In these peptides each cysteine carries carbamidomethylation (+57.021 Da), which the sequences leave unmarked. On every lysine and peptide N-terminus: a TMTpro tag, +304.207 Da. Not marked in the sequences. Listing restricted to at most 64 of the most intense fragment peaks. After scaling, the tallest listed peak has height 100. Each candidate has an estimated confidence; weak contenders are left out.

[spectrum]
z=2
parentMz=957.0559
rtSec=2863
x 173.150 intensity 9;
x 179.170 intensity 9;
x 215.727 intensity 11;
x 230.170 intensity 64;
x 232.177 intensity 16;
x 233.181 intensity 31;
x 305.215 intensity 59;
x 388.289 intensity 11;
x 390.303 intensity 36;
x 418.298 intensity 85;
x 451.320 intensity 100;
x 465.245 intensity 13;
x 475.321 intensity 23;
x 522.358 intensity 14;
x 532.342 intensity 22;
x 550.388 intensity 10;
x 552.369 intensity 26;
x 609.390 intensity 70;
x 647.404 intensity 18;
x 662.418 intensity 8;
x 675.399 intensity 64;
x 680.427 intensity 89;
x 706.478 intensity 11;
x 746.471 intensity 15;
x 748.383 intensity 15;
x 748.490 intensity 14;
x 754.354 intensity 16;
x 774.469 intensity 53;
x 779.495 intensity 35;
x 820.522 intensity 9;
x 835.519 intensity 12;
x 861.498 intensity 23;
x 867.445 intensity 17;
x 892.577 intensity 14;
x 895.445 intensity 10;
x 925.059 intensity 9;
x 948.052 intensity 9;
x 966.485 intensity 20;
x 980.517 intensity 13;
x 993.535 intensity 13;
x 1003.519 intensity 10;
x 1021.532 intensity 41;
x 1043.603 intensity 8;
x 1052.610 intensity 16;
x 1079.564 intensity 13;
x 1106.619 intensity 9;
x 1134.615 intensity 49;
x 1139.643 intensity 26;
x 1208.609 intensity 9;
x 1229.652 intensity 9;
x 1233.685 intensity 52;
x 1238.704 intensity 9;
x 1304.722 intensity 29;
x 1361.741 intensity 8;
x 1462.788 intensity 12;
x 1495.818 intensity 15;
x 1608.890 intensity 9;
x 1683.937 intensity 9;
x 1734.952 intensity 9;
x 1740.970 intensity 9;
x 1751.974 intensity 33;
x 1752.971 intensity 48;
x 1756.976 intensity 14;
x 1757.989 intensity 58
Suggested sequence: LGGE[+14.0157]VSCLVAGTK, probability 90%
Formula: C71[13C]14H147N17[15N]4O25S
Error: +1.2 ppm
Intensity explained: 65%
Taxon: Homo sapiens
Order not fixed by the main ion series: none
Interpreted peaks: y1 451.320 | y4 680.427 | b1 418.298 | y3 609.390 | b4 675.399 | tag ion 305.215 | b5 774.469 | b9 1233.685 | b8 1134.615 | b7 1021.532 | a1 390.303 | y5 779.495 | b10 1304.722 | y8 1139.643 | y2 552.369 | b6 861.498 | b2 475.321 | b3 532.342 | a4 647.404 | y7 1052.610 | a5 746.471 | y12 1495.818 | y6 892.577 | a7 993.535 | b12 1462.788 | b7-H2O 1003.519 | a8 1106.619 | y9 1238.704 | prec-H2O++ 948.052 | b11 1361.741 | y4-H2O 662.418

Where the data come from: The biological material was derived from Homo sapiens. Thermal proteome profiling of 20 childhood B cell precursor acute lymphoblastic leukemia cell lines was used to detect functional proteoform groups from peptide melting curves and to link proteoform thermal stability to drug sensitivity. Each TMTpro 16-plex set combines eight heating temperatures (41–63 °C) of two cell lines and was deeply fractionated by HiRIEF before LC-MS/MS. Sample details: material: cells; health: childhood B cell precursor acute lymphoblastic leukemia; extract: soluble protein after heat treatment; fraction: 56. Enzymatic digestion was performed using trypsin. Precursors were fragmented using HCD; instrument: Q Exactive HF.